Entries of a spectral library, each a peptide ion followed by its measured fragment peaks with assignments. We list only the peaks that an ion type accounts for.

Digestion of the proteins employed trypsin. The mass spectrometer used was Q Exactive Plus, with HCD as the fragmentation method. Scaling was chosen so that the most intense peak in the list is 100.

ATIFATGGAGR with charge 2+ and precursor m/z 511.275
120.081 100 immonium F
145.097 16 a_2
155.081 25 b_2-H2O
157.109 5 y_1-H2O
158.092 20 y_1-NH3
173.092 21 b_2
175.119 53 y_1
186.089 4 GGA internal
198.088 5 TGG-H2O internal
215.115 7 y_2-NH3
216.097 6 TGG internal
232.140 6 y_2
268.165 39 b_3-H2O
286.150 5 y_3-NH3
287.133 5 ATGG internal
360.199 8 y_4
400.195 4 y_5-NH3
417.220 22 y_5
518.268 31 y_6
571.291 6 y_7-H2O
589.305 44 y_7
718.370 5 y_8-H2O
736.374 32 y_8
849.452 5 y_9
ID confidence: 85%
Other possibilities: ATLFATGGAGR, 10%

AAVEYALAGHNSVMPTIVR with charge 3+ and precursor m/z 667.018
136.076 100 immonium Y
143.081 33 b_2
158.092 16 y_1-NH3
175.119 76 y_1
242.150 27 b_3
274.187 8 y_2
387.272 9 y_3
585.372 31 y_5
716.413 14 y_6
902.514 8 y_8
999.524 6 y_9-NH3
1016.558 14 y_9
ID confidence: 99%

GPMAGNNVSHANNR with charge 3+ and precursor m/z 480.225
127.087 100 a_2
129.066 4 AG internal
155.082 63 b_2
157.109 5 y_1-H2O
158.092 10 y_1-NH3
172.072 10 GN internal
175.090 11 MA-CO internal
175.119 47 y_1
186.087 4 AN internal
186.124 10 NV-CO internal
203.085 7 MA internal
209.104 11 HA internal
214.119 5 NV internal
225.098 9 SH internal
229.094 8 NN internal
243.108 4 AGN internal
268.111 9 b_3-H2O
272.137 3 y_2-NH3
286.119 10 b_3
289.162 4 y_2
306.155 5 y_5(2+)
357.153 7 AGNN internal
386.181 4 y_3-NH3
403.204 9 y_3
456.222 3 y_8(2+)
457.218 3 y_4-NH3
474.243 26 y_4
611.301 20 y_5
680.324 3 y_6-H2O
698.333 41 y_6
797.400 7 y_7
911.449 3 y_8
ID confidence: 99%